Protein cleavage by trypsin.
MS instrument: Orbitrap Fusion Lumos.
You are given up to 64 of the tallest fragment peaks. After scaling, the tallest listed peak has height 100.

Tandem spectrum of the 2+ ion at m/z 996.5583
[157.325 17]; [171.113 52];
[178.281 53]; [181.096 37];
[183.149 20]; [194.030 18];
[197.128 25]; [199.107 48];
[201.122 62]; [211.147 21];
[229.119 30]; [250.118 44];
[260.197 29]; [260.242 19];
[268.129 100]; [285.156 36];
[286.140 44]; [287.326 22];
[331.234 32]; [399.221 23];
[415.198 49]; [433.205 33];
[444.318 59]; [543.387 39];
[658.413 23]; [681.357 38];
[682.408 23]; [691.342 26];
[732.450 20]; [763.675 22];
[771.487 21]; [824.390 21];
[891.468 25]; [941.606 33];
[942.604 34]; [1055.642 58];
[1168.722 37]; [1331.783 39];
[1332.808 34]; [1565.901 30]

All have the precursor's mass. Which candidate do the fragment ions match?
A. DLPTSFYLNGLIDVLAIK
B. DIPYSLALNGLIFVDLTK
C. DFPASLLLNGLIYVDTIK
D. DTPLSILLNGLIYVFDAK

Answer: A
Matched b and y fragment ions: 13 for A, 1 for B, 1 for C and 1 for D.

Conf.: near certain, 99%
Peak annotations:
| m/z | ion |
|---|---|
| 201.122 | a2 |
| 229.119 | b2 |
| 260.197 | y2 |
| 268.129 | PTS-H2O internal |
| 285.156 | LNG internal |
| 286.140 | PTS internal |
| 331.234 | y3 |
| 399.221 | LPTS internal |
| 433.205 | PTSF internal |
| 444.318 | y4 |
| 543.387 | y5 |
| 658.413 | y6 |
| 771.487 | y7 |
| 824.390 | b7 |
| 941.606 | y9 |
| 942.604 | y9 M+1 |
| 1055.642 | y10 |
| 1168.722 | y11 |
| 1331.783 | y12 |
| 1565.901 | y14 |